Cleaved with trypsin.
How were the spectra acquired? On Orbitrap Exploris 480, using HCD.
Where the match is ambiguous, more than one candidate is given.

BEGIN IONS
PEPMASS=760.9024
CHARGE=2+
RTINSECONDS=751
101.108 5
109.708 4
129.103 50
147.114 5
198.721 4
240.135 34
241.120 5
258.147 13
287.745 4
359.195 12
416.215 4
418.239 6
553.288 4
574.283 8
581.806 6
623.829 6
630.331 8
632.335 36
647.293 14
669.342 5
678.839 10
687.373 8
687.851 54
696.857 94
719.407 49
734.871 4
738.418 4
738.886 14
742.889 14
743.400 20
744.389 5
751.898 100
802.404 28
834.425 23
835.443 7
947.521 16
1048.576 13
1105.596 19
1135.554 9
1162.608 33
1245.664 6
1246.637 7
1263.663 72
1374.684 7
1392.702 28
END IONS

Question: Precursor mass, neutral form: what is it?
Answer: The value is 1519.790 Da, the product of (m/z − 1.00728) and 2.

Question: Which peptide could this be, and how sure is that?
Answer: KETGGTLDSTLRDK
ID confidence: 99%
Also possible: none found

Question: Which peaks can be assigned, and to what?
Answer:
  101.108 a1
  129.103 y1-18
  147.114 y1
  240.135 b2-18
  241.120 b2-17
  258.147 b2
  359.195 b3
  416.215 b4
  418.239 y3
  553.288 y10(2+)
  574.283 b6
  581.806 y11(2+)
  623.829 y12-17(2+)
  630.331 b12(2+)
  632.335 y12(2+)
  678.839 b13-18(2+)
  687.373 b7
  687.851 b13(2+)
  696.857 y13(2+)
  719.407 y6
  751.898 parent-18(2+)
  802.404 b8
  834.425 y7
  947.521 y8
  1048.576 y9
  1105.596 y10
  1162.608 y11
  1245.664 y12-18
  1246.637 y12-17
  1263.663 y12
  1374.684 b13
  1392.702 y13

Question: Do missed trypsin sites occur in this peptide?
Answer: 2 altogether: after K1 and R12.